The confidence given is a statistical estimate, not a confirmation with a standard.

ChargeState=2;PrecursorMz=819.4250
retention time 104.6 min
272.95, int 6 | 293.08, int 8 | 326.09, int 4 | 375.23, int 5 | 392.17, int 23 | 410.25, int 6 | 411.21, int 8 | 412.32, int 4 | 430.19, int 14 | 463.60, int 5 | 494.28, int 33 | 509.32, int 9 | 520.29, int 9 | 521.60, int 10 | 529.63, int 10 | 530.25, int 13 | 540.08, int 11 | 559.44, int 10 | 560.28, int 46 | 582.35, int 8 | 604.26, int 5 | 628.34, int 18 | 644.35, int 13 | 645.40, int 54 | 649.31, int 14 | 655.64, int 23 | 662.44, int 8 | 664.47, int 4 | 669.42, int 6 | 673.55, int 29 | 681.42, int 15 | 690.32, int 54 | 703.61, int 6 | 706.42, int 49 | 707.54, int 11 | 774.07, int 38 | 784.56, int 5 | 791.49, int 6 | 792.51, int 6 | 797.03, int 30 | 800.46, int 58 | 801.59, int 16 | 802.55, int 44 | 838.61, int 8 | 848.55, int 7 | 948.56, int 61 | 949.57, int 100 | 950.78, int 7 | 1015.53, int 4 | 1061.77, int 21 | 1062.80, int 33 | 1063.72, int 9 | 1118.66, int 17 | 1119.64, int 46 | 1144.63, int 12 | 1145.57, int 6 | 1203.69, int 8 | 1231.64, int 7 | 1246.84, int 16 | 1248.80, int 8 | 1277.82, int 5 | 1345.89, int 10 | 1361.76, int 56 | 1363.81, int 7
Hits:
  YLDQGLEPVESFLK (99%)
Theoretical neutral mass: 1636.8348 Da; Mass error: +0.4 ppm; From protein: Ribonuclease 3 (rnc, P51833); Residues: 145-158; Taxon: Bacillus subtilis
Ion assignments:
  494.28 y4
  410.25 y7++
  948.56 y8
  1061.77 y9
  1118.66 y10
  1246.84 y11
  1361.76 y12
  681.42 y12++
  392.17 b3
  520.29 b4
  690.32 b6
  1015.53 b9
  1144.63 b10
  1231.64 b11
  375.23 b3-NH3
  559.44 b5-H2O
  673.55 b6-NH3
  662.44 a6
  791.49 a7
  1203.69 a11
  560.28 b5-NH3 or y10++
  1145.57 b10 isotope

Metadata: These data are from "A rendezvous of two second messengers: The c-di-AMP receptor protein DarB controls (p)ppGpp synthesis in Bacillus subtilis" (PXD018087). This sample is of Bacillus subtilis subsp. subtilis str. 168 origin. The sample: strain: 168; material: affinity pull-down eluate; extract: SDS-PAGE gel band, in-gel trypsin digest. Protein digestion was performed with trypsin. How were the ions fragmented? By CID. Fragment m/z values are accurate only to about 0.5.